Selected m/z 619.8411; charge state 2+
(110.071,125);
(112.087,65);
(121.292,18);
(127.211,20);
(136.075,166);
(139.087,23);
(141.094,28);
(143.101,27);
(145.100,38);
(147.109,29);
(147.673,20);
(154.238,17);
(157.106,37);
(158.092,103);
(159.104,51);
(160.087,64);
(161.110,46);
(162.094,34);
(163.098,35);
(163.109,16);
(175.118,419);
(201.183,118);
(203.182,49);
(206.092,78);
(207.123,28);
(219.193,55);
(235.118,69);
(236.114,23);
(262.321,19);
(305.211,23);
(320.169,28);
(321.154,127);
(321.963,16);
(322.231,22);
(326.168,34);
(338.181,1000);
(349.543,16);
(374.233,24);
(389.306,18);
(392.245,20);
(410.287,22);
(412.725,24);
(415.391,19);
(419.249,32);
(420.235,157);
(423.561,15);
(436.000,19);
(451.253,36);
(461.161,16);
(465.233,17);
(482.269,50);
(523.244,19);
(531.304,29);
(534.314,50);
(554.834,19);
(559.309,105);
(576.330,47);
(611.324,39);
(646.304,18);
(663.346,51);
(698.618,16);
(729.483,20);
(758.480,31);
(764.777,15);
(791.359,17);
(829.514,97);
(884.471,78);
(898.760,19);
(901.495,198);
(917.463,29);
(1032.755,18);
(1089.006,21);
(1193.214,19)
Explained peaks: y1 175.12; y2 338.18; y5 663.35; b1 420.24; b2 576.33; b5 901.50; b5(2+) 451.25; y1-H2O 157.11; y1-NH3 158.09; y2-H2O 320.17; y2-NH3 321.15; y5-NH3 646.30; b2-NH3 559.31; b5-NH3 884.47; a1 392.25; precursor-NH3(2+) 611.32; int. PID 326.17; int. RPID 482.27; Imm-R-NH3 112.09; Imm-Y 136.08; cleaved tag 305.21
What it could be:
* (itraq8)-DRPIDYR | 75%
* something unlisted | 25%
Observed mass: 1237.668 Da

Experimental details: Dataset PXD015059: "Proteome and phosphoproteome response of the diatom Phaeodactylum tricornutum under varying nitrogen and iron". The sample derives from Phaeodactylum tricornutum. Recorded for this sample: material: cells. The proteins had been digested by trypsin. Spectrometer: LTQ Orbitrap Velos.